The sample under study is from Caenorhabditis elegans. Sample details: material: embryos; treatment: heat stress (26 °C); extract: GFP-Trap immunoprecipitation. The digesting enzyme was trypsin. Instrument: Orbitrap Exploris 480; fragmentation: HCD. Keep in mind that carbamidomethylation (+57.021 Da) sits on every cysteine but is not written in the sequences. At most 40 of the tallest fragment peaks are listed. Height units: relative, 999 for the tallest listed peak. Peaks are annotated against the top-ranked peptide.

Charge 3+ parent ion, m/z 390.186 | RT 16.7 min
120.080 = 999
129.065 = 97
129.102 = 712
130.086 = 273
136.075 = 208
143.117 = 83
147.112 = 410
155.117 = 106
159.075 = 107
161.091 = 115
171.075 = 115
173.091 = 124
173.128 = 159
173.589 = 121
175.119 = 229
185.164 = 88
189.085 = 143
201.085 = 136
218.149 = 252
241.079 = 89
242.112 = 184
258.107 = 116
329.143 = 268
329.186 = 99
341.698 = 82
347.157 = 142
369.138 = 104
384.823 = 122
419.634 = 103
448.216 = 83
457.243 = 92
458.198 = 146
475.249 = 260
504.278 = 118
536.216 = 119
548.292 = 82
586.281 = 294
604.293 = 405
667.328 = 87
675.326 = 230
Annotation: 147.112 y1 +K | 218.149 y2 +A | 475.249 y4 +EQ | 604.293 y5 +E | 675.326 y6 +A | 189.085 b2 +ST | 347.157 b4 +AS | 129.102 y1-H2O | 130.086 y1-NH3 | 329.186 y3-NH3 | 457.243 y4-H2O | 586.281 y5-H2O | 171.075 b2-H2O | 242.112 b3-H2O | 329.143 b4-H2O | 161.091 a2 | 159.075 int AS | 173.091 int TA | 201.085 int AE | 258.107 int EQ | 120.080 immonium F
Call: STASFAEEQAK
Confidence: very strong, 99%
Formula: C49H77N13O20 | Cleavages seen: 7 of 10 | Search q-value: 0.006 | Protein match: Zygote defective protein 9 (zyg-9, G5EEM5) | Taxon: Caenorhabditis elegans